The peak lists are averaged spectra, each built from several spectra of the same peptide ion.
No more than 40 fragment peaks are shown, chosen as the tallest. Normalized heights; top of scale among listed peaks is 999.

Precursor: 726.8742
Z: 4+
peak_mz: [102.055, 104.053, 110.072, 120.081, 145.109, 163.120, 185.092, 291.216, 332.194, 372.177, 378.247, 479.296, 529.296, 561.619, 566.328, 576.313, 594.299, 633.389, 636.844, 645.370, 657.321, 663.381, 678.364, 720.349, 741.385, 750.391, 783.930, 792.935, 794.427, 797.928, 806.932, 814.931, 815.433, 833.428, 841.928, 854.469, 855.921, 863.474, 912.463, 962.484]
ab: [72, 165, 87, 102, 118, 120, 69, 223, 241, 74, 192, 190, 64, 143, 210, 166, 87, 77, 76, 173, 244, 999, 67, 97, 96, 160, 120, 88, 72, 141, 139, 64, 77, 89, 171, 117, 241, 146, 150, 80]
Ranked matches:
  [iTRAQ4plex]-K[iTRAQ4plex]TDLSSHSQT[Phospho]SGILLSSMPSTSK[iTRAQ4plex] [50%]
  [iTRAQ4plex]-K[iTRAQ4plex]TDLSSHSQTS[Phospho]GILLSSMPSTSK[iTRAQ4plex] [25%]
  [iTRAQ4plex]-K[iTRAQ4plex]TDLSSHS[Phospho]QTSGILLSSMPSTSK[iTRAQ4plex] [20%]
The doubt is over which residue is modified.
Peaks accounted for for the leading candidate:
ion	m/z
imm M	104.053
imm H	110.072
intact tag	145.109
PS internal	185.092
y1	291.216
y5^2	332.194
y2	378.247
y3	479.296
b7^2	529.296
y4	566.328
b3	633.389
b9^2	636.844
y5-H2O	645.370
y5	663.381
b10-H3PO4^2	678.364
y19^3	720.349
b12-H3PO4^2	750.391
y6	794.427
b13-H3PO4^2	806.932
b13^2	855.921
b14^2	912.463

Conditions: Species sampled: Mus musculus. Peptide fragmentation: HCD.